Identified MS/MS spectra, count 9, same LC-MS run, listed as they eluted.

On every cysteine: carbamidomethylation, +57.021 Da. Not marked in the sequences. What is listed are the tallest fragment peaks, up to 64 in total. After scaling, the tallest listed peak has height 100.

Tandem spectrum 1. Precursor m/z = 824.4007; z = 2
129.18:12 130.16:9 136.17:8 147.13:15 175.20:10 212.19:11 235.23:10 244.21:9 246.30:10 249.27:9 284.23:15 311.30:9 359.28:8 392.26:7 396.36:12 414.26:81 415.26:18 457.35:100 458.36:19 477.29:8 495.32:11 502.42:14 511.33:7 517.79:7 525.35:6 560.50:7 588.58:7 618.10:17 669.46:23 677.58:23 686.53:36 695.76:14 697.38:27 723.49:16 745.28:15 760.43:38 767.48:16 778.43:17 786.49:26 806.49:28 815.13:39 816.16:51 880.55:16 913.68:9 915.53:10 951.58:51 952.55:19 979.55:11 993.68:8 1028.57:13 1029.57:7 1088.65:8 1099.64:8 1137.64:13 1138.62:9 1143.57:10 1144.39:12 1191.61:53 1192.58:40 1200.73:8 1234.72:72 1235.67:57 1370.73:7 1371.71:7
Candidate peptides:
1. FEHPWPANPDPNVK (high, 99%)
Molecular formula: C77H106N20O21
Monoisotopic mass: 1646.7841 Da
Error: +1.6 ppm
Explained intensity: 62%
Measured neutral mass: 1646.787 Da
Ions assigned:
* 129.18 = y1-H2O
* 147.13 = y1
* 246.30 = y2
* 249.27 = a2
* 392.26 = y7(2+)
* 396.36 = b3-H2O
* 414.26 = b3
* 415.26 = b3 isotope
* 457.35 = y4
* 458.36 = y4 isotope
* 511.33 = b4
* 560.50 = y10-H2O(2+)
* 618.10 = y11(2+)
* 669.46 = y6
* 677.58 = y12-H2O(2+)
* 686.53 = y12(2+)
* 697.38 = b5
* 815.13 = parent-H2O(2+)
* 951.58 = y9
* 952.55 = y9 isotope
* 979.55 = b8
* 1137.64 = y10
* 1138.62 = y10 isotope
* 1191.61 = b10
* 1192.58 = b10 isotope
* 1234.72 = y11
* 1235.67 = y11 isotope

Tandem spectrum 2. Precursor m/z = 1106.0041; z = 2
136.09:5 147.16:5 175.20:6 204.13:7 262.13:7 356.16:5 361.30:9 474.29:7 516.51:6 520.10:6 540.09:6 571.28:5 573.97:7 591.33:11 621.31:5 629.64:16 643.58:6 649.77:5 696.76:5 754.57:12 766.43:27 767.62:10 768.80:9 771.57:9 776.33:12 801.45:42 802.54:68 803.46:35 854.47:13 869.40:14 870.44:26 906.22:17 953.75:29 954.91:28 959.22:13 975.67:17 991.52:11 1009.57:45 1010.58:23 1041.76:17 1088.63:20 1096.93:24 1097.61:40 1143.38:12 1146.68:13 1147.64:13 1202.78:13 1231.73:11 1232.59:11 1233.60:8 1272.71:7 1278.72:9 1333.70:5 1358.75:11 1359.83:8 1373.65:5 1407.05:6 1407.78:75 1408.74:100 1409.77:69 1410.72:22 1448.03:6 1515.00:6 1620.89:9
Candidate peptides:
1. GTHSHAYVSSFMSTDEIVDK (high, 99%)
Molecular formula: C95H143N25O34S
Monoisotopic mass: 2209.9950 Da
Error: -0.6 ppm
Explained intensity: 25%
Measured neutral mass: 2209.994 Da
Ions assigned:
* 136.09 = imm(Y)
* 147.16 = y1
* 262.13 = y2
* 361.30 = y3
* 474.29 = y4
* 520.10 = b5
* 591.33 = b6
* 696.76 = b13(2+)
* 754.57 = b7
* 801.45 = y7-H2O
* 869.40 = b16(2+)
* 906.22 = y8 or y16-H2O(2+)
* 975.67 = b18(2+)
* 1009.57 = b10-H2O
* 1010.58 = b10-H2O isotope
* 1096.93 = parent-H2O(2+)
* 1358.75 = y12
* 1359.83 = y12 isotope
* 1620.89 = y14

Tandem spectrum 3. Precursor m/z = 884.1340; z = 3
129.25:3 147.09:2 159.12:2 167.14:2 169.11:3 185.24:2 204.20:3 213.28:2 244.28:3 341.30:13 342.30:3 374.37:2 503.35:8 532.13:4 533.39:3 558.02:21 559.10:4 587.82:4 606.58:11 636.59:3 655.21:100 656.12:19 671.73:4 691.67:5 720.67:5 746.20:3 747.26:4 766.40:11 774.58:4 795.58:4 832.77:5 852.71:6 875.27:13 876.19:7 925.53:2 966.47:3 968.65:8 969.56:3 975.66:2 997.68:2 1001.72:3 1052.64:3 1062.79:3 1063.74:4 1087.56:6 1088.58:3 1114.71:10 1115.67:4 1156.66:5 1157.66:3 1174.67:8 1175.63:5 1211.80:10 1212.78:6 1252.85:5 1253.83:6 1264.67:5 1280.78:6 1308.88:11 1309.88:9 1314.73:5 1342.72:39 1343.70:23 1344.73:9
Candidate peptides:
1. LRGEVTNDSDSPAPPPPQPAAVLPPK (fairly high, 90%)
Molecular formula: C117H188N32O38
Monoisotopic mass: 2649.3762 Da
Error: +1.5 ppm
Explained intensity: 63%
Measured neutral mass: 2649.380 Da
Ions assigned:
* 129.25 = y1-H2O
* 147.09 = y1
* 244.28 = y2
* 341.30 = y3
* 558.02 = y11(2+)
* 587.82 = b11(2+)
* 606.58 = y12(2+)
* 655.21 = y13(2+)
* 774.58 = y8-H2O
* 875.27 = y18-NH3(2+)
* 1087.56 = b10
* 1088.58 = b10 isotope
* 1114.71 = y11
* 1115.67 = y11 isotope
* 1156.66 = b11-H2O
* 1174.67 = b11
* 1175.63 = b11 isotope
* 1211.80 = y12
* 1212.78 = y12 isotope
* 1252.85 = b25(2+)
* 1308.88 = y13
* 1309.88 = y13 isotope
* 1342.72 = b13
* 1343.70 = b13 isotope

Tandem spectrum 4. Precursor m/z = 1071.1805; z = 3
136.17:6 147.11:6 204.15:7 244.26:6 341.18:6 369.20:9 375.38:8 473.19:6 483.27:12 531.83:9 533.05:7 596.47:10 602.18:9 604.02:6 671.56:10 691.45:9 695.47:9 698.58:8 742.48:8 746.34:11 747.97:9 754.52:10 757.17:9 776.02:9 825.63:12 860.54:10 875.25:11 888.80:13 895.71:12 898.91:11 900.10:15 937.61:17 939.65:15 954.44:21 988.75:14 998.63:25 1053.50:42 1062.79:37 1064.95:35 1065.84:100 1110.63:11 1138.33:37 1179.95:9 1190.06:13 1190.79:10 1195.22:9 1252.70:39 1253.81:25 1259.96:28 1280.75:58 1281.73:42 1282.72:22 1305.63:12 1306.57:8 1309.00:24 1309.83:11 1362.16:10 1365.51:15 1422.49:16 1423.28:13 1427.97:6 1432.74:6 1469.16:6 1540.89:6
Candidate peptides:
1. SSGHNLVELPNAGHHVQEDCGEELGGIISR (fairly high, 90%)
Molecular formula: C133H211N43O48S
Monoisotopic mass: 3210.5112 Da
Error: +2.6 ppm
Explained intensity: 26%
Measured neutral mass: 3210.520 Da
Ions assigned:
* 147.11 = a2
* 204.15 = a3
* 244.26 = y2-H2O
* 341.18 = a4
* 369.20 = b4
* 375.38 = y3
* 483.27 = b5
* 602.18 = y6
* 695.47 = b7
* 776.02 = b15(2+)
* 825.63 = b16(2+)
* 900.10 = y16(2+)
* 937.61 = b9
* 954.44 = b18(2+)
* 1138.33 = y21(2+)
* 1190.79 = y11
* 1305.63 = y12
* 1306.57 = y12 isotope
* 1309.00 = y24(2+)
* 1365.51 = y25(2+)
* 1422.49 = y26(2+)

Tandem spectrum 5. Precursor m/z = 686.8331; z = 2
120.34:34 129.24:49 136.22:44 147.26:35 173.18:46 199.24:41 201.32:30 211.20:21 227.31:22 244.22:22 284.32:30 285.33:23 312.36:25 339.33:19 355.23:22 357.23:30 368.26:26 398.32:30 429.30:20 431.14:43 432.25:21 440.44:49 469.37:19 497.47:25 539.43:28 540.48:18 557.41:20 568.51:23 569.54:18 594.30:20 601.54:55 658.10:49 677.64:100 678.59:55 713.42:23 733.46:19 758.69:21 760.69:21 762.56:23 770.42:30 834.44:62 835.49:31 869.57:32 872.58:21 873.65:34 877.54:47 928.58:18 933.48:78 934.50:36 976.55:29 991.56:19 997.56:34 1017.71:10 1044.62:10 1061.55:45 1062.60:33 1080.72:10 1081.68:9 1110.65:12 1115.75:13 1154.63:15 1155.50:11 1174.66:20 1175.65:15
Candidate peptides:
1. TPIQVYSDFM[Oxidation]R (high, 98%)
Molecular formula: C61H93N15O19S
Monoisotopic mass: 1371.6493 Da
Error: +1.7 ppm
Explained intensity: 36%
Measured neutral mass: 1371.652 Da
Ions assigned:
* 120.34 = imm(F)
* 136.22 = imm(Y)
* 199.24 = b2
* 284.32 = a3
* 312.36 = b3
* 440.44 = b4
* 469.37 = y3
* 539.43 = b5
* 677.64 = parent-H2O(2+)
* 834.44 = y6
* 835.49 = y6 isotope
* 933.48 = y7
* 934.50 = y7 isotope
* 1061.55 = y8
* 1062.60 = y8 isotope
* 1174.66 = y9
* 1175.65 = y9 isotope

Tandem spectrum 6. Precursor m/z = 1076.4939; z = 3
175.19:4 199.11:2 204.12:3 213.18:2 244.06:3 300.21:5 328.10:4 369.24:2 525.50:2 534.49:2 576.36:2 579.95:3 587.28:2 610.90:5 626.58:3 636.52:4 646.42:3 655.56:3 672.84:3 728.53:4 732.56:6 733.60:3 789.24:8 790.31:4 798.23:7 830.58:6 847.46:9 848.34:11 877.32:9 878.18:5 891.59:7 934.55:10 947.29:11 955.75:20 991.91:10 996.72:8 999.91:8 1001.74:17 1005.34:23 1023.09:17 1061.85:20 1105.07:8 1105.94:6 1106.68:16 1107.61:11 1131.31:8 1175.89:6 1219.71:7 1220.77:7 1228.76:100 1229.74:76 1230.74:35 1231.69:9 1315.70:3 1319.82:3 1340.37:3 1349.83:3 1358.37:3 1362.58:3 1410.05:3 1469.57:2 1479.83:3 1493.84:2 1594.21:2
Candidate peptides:
1. KGNPDSHSPEEESSLVSEVLGDGPNTSDSTR (fairly high, 90%)
Molecular formula: C130H207N39O57
Monoisotopic mass: 3226.4498 Da
Error: +3.1 ppm
Explained intensity: 23%
Measured neutral mass: 3226.460 Da
Ions assigned:
* 175.19 = y1
* 798.23 = b15(2+)
* 847.46 = b16(2+)
* 877.32 = y8 or y25(3+)
* 934.55 = y9
* 955.75 = b18(2+)
* 1005.34 = b19(2+)
* 1061.85 = b20(2+)
* 1106.68 = y11
* 1107.61 = y11 isotope
* 1219.71 = y12
* 1349.83 = y26-H2O(2+)

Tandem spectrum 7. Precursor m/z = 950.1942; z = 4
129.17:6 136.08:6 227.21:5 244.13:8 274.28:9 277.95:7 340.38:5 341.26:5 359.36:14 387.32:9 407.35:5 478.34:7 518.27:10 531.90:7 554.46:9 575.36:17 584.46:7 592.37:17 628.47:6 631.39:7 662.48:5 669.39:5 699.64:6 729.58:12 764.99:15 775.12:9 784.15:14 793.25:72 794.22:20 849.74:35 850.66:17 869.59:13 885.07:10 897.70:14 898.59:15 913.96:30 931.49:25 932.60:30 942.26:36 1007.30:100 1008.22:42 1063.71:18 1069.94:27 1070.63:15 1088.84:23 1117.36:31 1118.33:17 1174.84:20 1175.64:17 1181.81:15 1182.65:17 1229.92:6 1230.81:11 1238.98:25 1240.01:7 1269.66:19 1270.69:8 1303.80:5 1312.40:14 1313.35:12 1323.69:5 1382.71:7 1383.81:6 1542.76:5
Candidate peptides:
1. DKYANPEIMIM[Oxidation]ENGYGEELGASDSVAVGTADHNRK (fairly high, 85%)
2. DKYANPEIM[Oxidation]IMENGYGEELGASDSVAVGTADHNRK (very low, 10%)
The peaks do not settle the modification site.
Molecular formula: C159H249N45O59S2
Monoisotopic mass: 3796.7309 Da
Error: +4.4 ppm
Explained intensity: 49%
Measured neutral mass: 3796.748 Da
Ions assigned, assuming the first:
* 129.17 = y1-H2O
* 136.08 = imm(Y)
* 227.21 = b2-NH3
* 244.13 = b2
* 277.95 = y4(2+)
* 407.35 = b3
* 478.34 = b4
* 531.90 = b9(2+)
* 554.46 = y4
* 575.36 = b5-NH3
* 584.46 = y11(2+)
* 592.37 = b5
* 669.39 = y5
* 793.25 = y16(2+)
* 849.74 = y17(2+)
* 898.59 = y8
* 913.96 = y18(2+)
* 931.49 = b8
* 1007.30 = y20(2+)
* 1069.94 = y30(3+)
* 1088.84 = y21(2+)
* 1117.36 = y22(2+)
* 1238.98 = y24(2+)
* 1312.40 = y25(2+)

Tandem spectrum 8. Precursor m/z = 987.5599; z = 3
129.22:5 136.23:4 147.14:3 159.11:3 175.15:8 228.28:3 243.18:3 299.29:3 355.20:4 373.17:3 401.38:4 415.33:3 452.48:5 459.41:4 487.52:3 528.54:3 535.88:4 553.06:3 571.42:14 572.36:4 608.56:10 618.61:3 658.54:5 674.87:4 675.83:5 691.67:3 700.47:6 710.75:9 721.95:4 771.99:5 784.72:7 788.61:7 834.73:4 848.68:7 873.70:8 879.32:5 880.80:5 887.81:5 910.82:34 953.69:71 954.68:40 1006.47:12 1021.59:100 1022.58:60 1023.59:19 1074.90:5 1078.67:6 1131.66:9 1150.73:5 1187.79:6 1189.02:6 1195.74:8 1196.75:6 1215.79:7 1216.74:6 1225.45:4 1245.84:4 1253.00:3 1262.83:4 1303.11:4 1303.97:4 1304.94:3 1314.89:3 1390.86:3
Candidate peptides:
1. LEPTRPSIPIMLAVGAVHQHLIQNGLR (fairly high, 90%)
Molecular formula: C132H222N40O35S
Monoisotopic mass: 2959.6542 Da
Error: +1.2 ppm
Explained intensity: 17%
Measured neutral mass: 2959.658 Da
Ions assigned:
* 175.15 = y1
* 243.18 = b2
* 299.29 = b5(2+)
* 459.41 = y4
* 553.06 = b10(2+)
* 608.56 = y10(2+)
* 700.47 = y6
* 710.75 = b13(2+)
* 788.61 = b15(2+)
* 873.70 = b17(2+)
* 1006.47 = b19(2+)
* 1074.90 = b20(2+)
* 1078.67 = y9
* 1187.79 = b22(2+)
* 1215.79 = y10
* 1216.74 = y10 isotope
* 1314.89 = y11

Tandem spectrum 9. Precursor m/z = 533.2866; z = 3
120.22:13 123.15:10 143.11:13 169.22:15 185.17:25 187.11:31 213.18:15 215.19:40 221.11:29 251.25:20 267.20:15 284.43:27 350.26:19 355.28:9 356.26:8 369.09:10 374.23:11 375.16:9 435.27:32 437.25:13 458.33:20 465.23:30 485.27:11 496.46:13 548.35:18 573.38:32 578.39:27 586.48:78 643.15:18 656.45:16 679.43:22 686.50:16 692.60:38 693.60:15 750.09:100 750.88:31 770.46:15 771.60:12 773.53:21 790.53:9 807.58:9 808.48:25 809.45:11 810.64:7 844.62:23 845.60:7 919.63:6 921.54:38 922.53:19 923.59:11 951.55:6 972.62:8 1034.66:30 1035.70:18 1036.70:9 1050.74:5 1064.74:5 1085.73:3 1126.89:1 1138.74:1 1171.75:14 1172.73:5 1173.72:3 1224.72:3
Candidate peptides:
1. VDVIHILEMLCQK (high, 99%)
Molecular formula: C70H120N18O20S2
Monoisotopic mass: 1596.8368 Da
Error: +0.8 ppm
Explained intensity: 50%
Measured neutral mass: 1596.838 Da
Ions assigned:
* 187.11 = a2
* 215.19 = b2
* 435.27 = y3
* 548.35 = y4
* 573.38 = b10-H2O(2+)
* 586.48 = y9(2+)
* 643.15 = y10(2+)
* 679.43 = y5
* 692.60 = y11(2+)
* 750.09 = y12(2+)
* 790.53 = b7
* 808.48 = y6
* 809.45 = y6 isotope
* 919.63 = b8
* 921.54 = y7
* 922.53 = y7 isotope
* 1034.66 = y8
* 1035.70 = y8 isotope
* 1050.74 = b9
* 1171.75 = y9
* 1172.73 = y9 isotope

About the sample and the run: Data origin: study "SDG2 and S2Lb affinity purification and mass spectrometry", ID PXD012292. Taxonomy: Arabidopsis thaliana. Affinity purification-mass spectrometry was used to identify proteins interacting with the Arabidopsis histone H3K4 methyltransferase SDG2 and the COMPASS-like subunit S2Lb. Immunoprecipitates from myc-SDG2 and S2Lb-GFP expressing seedlings were compared with wild-type seedling controls across biological replicates. Digestion was done with trypsin. Acquisition instrument: Orbitrap Fusion. Fragment masses are of low resolution, good to about 0.5 m/z.